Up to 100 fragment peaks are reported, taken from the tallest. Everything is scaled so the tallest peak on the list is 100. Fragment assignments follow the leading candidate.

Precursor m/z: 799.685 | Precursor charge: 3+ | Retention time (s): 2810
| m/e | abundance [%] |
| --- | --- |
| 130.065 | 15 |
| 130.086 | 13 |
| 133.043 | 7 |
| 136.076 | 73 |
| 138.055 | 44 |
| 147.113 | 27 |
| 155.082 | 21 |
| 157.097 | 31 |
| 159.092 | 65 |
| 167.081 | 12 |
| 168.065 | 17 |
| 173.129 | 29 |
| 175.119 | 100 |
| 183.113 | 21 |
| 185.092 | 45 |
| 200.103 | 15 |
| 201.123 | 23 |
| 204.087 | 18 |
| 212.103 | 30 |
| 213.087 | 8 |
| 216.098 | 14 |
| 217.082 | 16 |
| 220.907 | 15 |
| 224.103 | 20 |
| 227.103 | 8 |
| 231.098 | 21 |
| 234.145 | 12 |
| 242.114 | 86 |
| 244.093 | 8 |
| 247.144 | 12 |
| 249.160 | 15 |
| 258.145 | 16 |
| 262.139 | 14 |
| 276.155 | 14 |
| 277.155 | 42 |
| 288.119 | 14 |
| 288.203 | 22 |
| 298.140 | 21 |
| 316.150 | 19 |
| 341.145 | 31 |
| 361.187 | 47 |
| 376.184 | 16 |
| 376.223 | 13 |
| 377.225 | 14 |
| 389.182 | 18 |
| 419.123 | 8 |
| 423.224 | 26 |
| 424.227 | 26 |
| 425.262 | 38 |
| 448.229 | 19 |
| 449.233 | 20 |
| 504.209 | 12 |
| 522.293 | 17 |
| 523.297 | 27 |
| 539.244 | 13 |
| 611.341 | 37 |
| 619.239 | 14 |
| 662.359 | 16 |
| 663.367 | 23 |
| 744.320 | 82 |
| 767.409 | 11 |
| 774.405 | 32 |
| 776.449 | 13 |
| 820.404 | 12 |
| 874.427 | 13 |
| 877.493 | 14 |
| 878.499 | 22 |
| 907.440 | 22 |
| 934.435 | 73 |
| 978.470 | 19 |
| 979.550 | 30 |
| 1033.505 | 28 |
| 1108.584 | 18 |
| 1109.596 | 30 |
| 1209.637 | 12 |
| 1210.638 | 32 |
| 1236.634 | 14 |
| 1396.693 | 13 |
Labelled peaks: y1 at 175.12, b3 at 242.11, y6 at 934.44, imm. Y at 136.08, imm. W at 159.09, a4 at 361.19, b2 at 185.09, y3 at 425.26, y4 at 611.34, y5 at 774.41, a2 at 157.10, int. PNE at 341.15, y7 at 1033.51, y2 at 288.20, b3-H2O at 224.10, b4 at 389.18, int. PNEYD at 619.24, b2-H2O at 167.08, int. PNEY at 504.21, imm. C(cam) at 133.04
Possible peptides:
1. SPGFPNEYDDNQVC(cam)YWHIR (0.99)
Mods: carbamidomethylation on C14 | Molecular formula: C107H145N29O33S | Monoisotopic mass: 2396.0280 Da | Share of listed intensity explained: 41% | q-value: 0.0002 | Measured neutral mass: 2396.033 Da | Order not shown by the fragments: S1-P2, P5-Q12

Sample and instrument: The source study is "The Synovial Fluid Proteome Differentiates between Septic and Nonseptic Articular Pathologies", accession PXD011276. Sample from Equus caballus. Protease used: trypsin. Spectrometer: Q Exactive.